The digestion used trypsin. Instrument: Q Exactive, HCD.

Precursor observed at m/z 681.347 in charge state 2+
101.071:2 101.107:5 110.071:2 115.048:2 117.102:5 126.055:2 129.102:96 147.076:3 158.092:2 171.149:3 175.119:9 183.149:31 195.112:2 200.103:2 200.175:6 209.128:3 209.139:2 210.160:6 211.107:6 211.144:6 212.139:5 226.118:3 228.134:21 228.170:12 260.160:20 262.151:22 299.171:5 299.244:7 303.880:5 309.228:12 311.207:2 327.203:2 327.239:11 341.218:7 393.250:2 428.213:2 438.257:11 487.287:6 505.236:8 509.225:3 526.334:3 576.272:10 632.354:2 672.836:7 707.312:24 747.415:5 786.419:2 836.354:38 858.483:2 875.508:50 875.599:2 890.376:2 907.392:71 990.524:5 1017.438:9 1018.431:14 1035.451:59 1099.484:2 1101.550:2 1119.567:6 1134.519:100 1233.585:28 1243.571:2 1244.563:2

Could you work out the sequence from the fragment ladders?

The neutral mass calculated from the precursor m/z 681.347 and charge 2+ is 1360.679 Da.

y ions read from the C-terminal end; the starting point is water plus a proton (19.018):
y1 175.119: +156.101 = R
y2 262.151: +87.032 = S
y4 505.236: +243.085 = a mass that would fit D + Q, or E + N, or G + W
y5 576.272: +71.036 = A
y6 707.312: +131.040 = M
y7 836.354: +129.042 = E
y8 907.392: +71.038 = A
y9 1035.451: +128.059 = Q
y10 1134.519: +99.068 = V
y11 1233.585: +99.066 = V
Delta (MH+ - last y): 128.10 = K

From a start of one proton (1.007), the b ions read from the N-terminal end:
b2 228.170: +227.163 = a mass that would fit K + V
b3 327.239: +99.069 = V
b5 526.334: +199.095 = a mass that would fit A + Q
b7 786.419: +260.085 = a mass that would fit E + M

So far the sequence reads KVVQAEMA{243.085}SR, with masses in place of the unread parts.

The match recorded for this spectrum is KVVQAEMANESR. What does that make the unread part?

243.085: NE, 243.086 by calculation
Total: 1360.677 Da calculated, 1360.679 Da from the precursor.

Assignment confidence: confident, 99%
Identified fragments: 175.12 [y1+]; 262.15 [y2+]; 505.24 [y4+]; 576.27 [y5+]; 707.31 [y6+]; 836.35 [y7+]; 907.39 [y8+]; 1035.45 [y9+]; 1134.52 [y10+]; 1233.59 [y11+]; 228.17 [b2+]; 327.24 [b3+]; 526.33 [b5+]; 786.42 [b7+]; 158.09 [y1-NH3+]; 1017.44 [y9-H2O+]; 1018.43 [y9-NH3+]; 509.23 [y9-H2O++]; 210.16 [b2-H2O+]; 211.14 [b2-NH3+]; 309.23 [b3-H2O+]; 101.11 [a1+]; 200.18 [a2+]; 299.24 [a3+]; 672.84 [parent-NH3++]; 200.10 [QA internal]; 228.13 [VQ internal]; 299.17 [VQA internal]; 327.20 [VVQ internal]; 428.21 [VQAE internal]; 101.07 [immonium Q]